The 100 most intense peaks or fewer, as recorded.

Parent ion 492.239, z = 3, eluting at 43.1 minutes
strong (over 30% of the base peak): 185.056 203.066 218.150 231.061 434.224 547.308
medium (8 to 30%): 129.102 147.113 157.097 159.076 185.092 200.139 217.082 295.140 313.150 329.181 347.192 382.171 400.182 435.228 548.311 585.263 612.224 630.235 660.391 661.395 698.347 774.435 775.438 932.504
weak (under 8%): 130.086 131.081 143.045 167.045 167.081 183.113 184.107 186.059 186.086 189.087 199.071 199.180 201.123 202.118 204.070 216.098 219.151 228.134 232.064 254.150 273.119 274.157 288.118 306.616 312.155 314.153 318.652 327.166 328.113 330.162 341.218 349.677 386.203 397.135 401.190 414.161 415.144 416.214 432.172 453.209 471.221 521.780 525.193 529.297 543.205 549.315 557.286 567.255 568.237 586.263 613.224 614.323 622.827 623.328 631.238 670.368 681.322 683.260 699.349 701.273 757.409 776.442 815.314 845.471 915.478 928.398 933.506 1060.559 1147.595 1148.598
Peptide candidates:
1. DDPSQSANLLSEAK (prob. 99%)
Modified residues: none
Formula: C60H99N17O26
Matched intensity: 82%
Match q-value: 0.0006
Neutral mass: 1473.695 Da
Marked peaks: 129.102 y1-18 | 130.086 y1-17 | 131.081 SA-28 internal | 147.113 y1 | 157.097 PS-28 internal | 159.076 SA internal | 167.081 PS-18 internal | 185.092 PS internal | 186.086 AN internal | 189.087 SE-28 internal | 199.071 SE-18 internal | 200.139 y2-18 | 201.123 y2-17 | 203.066 a2 | 204.070 a2 isotope | 216.098 SQ internal | 217.082 SE internal | 218.150 y2 | 219.151 y2 isotope | 228.134 NL internal | 231.061 b2 | 232.064 b2 isotope | 273.119 SAN internal | 274.157 y5(2+) | 288.118 SEA internal | 295.140 PSQ-18 internal | 313.150 PSQ internal | 314.153 PSQ internal isotope | 328.113 b3 | 329.181 y3-18 | 330.162 y3-17 | 341.218 NLL internal | 347.192 y3 | 386.203 SANL internal | 397.135 b4-18 | 400.182 PSQS internal | 415.144 b4 | 416.214 y4-18 | 434.224 y4 | 435.228 y4 isotope | 471.221 PSQSA internal | 521.780 y10-18(2+) | 525.193 b5-18 | 529.297 y5-18 | 543.205 b5 | 547.308 y5 | 548.311 y5 isotope | 549.315 y5 2nd isotope | 585.263 PSQSAN internal | 586.263 PSQSAN internal isotope | 612.224 b6-18 | 613.224 b6-18 isotope | 622.827 y12(2+) | 623.328 y12(2+) isotope | 630.235 b6 | 631.238 b6 isotope | 660.391 y6 | 661.395 y6 isotope | 683.260 b7-18 | 701.273 b7 | 757.409 y7-17 | 774.435 y7 | 775.438 y7 isotope | 776.442 y7 2nd isotope | 815.314 b8 | 845.471 y8 | 915.478 y9-17 | 928.398 b9 | 932.504 y9 | 933.506 y9 isotope | 1060.559 y10 | 1147.595 y11 | 1148.598 y11 isotope

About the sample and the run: Cleaved with trypsin. Fragmentation was carried out by HCD.